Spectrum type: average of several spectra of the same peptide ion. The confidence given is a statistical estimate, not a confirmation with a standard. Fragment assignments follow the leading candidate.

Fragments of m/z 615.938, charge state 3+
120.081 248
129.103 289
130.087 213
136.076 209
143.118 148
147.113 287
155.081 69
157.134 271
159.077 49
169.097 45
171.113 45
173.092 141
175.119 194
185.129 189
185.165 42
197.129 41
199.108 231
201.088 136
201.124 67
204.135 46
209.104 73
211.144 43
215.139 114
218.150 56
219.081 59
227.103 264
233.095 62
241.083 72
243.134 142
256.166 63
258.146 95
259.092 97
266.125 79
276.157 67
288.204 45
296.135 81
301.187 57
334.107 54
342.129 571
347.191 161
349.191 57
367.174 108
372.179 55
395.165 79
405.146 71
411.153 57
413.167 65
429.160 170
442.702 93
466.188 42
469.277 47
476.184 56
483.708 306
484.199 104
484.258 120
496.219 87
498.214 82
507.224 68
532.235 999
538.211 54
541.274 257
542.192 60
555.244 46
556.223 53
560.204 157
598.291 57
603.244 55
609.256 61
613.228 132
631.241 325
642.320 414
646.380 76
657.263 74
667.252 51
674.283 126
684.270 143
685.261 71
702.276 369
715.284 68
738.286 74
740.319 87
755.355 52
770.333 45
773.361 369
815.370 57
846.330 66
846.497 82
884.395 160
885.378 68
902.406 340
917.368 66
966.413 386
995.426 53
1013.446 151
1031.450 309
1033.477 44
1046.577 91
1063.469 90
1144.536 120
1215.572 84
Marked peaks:
147.113 y1 +K
276.157 y2 +E
347.191 y3 +A
484.258 y4 +H
541.274 y5 +G
642.320 y6 +T
773.361 y7 +M
902.406 y8 +E
1031.450 y9 +E
1144.536 y10 +L
1215.572 y11 +A
227.103 b2 +PE
342.129 b3 +D
429.160 b4 +S
560.204 b5 +M
631.241 b6 +A
702.276 b7 +A
815.370 b8 +L
129.103 y1-H2O
130.087 y1-NH3
258.146 y2-H2O
755.355 y7-H2O
884.395 y8-H2O
885.378 y8-NH3
442.702 y8-H2O^2
1013.446 y9-H2O
507.224 y9-H2O^2
411.153 b4-H2O
542.192 b5-H2O
613.228 b6-H2O
684.270 b7-H2O
199.108 a2
603.244 a6
674.283 a7
157.134 internal AL-CO
159.077 internal TG
173.092 internal AE-CO
185.129 internal AL
201.088 internal AE
209.104 internal HA
215.139 internal LE-CO
219.081 internal SM
233.095 internal MT
241.083 internal EE-H2O
243.134 internal LE
256.166 internal AAL
259.092 internal EE
266.125 internal GHA
296.135 internal TGH
334.107 internal DSM
367.174 internal TGHA
372.179 internal LEE
395.165 internal GHAE
405.146 internal DSMA
Proposed peptide: PEDSMAALEEMTGHAEK - 0.99
Calculated mass: 1844.7921 Da | Share of listed intensity explained: 63% | Bond coverage: 15 of 16 | Protein's organism: Escherichia coli | Residues the ladder does not order: P1-E2

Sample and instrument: The sample analysed here came from Escherichia coli. Precursors were fragmented using HCD.